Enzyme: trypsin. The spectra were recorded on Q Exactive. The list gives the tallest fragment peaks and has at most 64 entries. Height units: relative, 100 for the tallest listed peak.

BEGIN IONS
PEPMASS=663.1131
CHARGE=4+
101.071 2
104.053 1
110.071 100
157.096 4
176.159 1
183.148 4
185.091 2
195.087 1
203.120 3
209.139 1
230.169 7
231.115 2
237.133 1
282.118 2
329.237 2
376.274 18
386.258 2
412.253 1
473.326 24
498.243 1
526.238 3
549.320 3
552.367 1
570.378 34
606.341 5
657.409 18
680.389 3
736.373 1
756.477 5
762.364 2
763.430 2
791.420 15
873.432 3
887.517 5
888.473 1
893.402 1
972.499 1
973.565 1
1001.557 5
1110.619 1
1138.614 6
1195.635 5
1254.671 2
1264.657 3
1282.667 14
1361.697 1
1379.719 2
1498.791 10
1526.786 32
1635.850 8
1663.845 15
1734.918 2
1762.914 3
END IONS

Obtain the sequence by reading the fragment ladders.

The 4+ precursor ion, m/z 663.1131, has neutral mass 2648.423 Da.

For the y series, read from the C-terminus and start from water plus a proton (19.018):
y1 376.274: +357.256 = K(+229.16)
y2 473.326: +97.052 = P
y3 570.378: +97.052 = P
y4 657.409: +87.031 = S
y5 756.477: +99.068 = V
y6 887.517: +131.040 = M
Spacing between the final y ion and MH+: 1761.91 = a gap, not read here

Starting from a proton (1.007), the b series reads from the N-terminus:
b1 329.237: +328.230 = V with the terminal +229.16
b2 386.258: +57.021 = G
b3 549.320: +163.062 = Y
b4 606.341: +57.021 = G
b6 791.420: +185.079 = a gap, perhaps A + N, or G + Q
b7 888.473: +97.053 = P
b8 1001.557: +113.084 = L/I
b9 1138.614: +137.057 = H
b10 1195.635: +57.021 = G
b11 1282.667: +87.032 = S
b12 1379.719: +97.052 = P
b13 1526.786: +147.067 = F
b14 1663.845: +137.059 = H
b15 1762.914: +99.069 = V

Result: (tmt)-VGYG[185.079]PLHGSPFHVMVSPPK(tmt), incomplete where a mass is shown. I and L are not distinguished.

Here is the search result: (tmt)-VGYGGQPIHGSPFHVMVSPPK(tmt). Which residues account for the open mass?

185.079 Da is GQ, whose residues add up to 185.080.
The peptide's calculated mass is 2648.430 Da.

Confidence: 99%
Explained peaks: imm. Q 101.071; imm. M 104.053; imm. H 110.071; internal SP-CO 157.096; internal SP 185.091; internal HG 195.087; internal VM-CO 203.120; internal HV-CO 209.139; cleaved tag 230.169; internal VM 231.115; internal HV 237.133; internal HGS 282.118; b(1) 329.237; y(1) 376.274; b(2) 386.258; y(2) 473.326; b(3) 549.320; y(3)-H2O 552.367; y(3) 570.378; b(4) 606.341; y(4) 657.409; y(5) 756.477; a(6) 763.430; b(6) 791.420; y(6) 887.517; b(7) 888.473; a(8) 973.565; b(8) 1001.557; a(9) 1110.619; b(9) 1138.614; b(10) 1195.635; a(11) 1254.671; b(11)-H2O 1264.657; b(11) 1282.667; b(12)-H2O 1361.697; b(12) 1379.719; a(13) 1498.791; b(13) 1526.786; a(14) 1635.850; b(14) 1663.845; a(15) 1734.918; b(15) 1762.914